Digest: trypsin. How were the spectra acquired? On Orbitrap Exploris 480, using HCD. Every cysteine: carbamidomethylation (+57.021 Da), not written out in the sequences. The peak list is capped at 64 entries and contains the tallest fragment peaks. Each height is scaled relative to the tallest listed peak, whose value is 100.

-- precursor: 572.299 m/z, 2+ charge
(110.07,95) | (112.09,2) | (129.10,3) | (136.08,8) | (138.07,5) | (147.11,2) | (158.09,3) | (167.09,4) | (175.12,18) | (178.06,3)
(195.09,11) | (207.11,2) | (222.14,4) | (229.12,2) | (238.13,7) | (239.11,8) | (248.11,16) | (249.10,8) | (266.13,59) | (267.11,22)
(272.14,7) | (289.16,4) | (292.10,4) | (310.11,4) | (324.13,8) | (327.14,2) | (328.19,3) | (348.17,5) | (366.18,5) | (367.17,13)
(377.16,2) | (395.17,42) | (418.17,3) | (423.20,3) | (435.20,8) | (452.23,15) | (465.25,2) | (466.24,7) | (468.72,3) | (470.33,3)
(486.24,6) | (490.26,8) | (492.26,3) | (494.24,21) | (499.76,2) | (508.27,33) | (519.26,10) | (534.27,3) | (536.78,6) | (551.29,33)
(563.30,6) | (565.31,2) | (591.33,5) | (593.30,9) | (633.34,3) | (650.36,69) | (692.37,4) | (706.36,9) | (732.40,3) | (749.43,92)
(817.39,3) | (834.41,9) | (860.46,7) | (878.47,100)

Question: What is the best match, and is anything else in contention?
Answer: AGHEVVVYNR, probability 0.99

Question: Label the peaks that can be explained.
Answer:
mz,ion
878.47,y7
110.07,immonium H
749.43,y6
650.36,y5
266.13,b3
395.17,b4
508.27,y8²⁺
551.29,y4
267.11,int(HE)
494.24,b5
175.12,y1
248.11,b3-H2O
452.23,y3
367.17,a4
195.09,int(GH)
593.30,b6
249.10,int(HE-H2O)
435.20,y3-NH3
324.13,int(GHE)
239.11,int(HE-CO)
136.08,immonium Y
860.46,y7-H2O
272.14,y2-NH3
238.13,a3
466.24,a5
563.30,parent-H2O²⁺
536.78,y9²⁺
348.17,int(HEV-H2O)
366.18,int(HEV)
167.09,int(GH-CO)
289.16,y2
692.37,b7
158.09,y1-NH3
534.27,y4-NH3
633.34,y5-NH3
328.19,int(EVV)
732.40,y6-NH3
423.20,int(GHEV)
465.25,int(HEVV)
377.16,b4-H2O
112.09,immonium R-NH3
565.31,a6
229.12,int(EV)

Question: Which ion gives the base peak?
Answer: m/z 878.47 is assigned as y7, that is, the last 7 residues (EVVVYNR), charge 1+.

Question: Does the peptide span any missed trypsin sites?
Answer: No site was missed.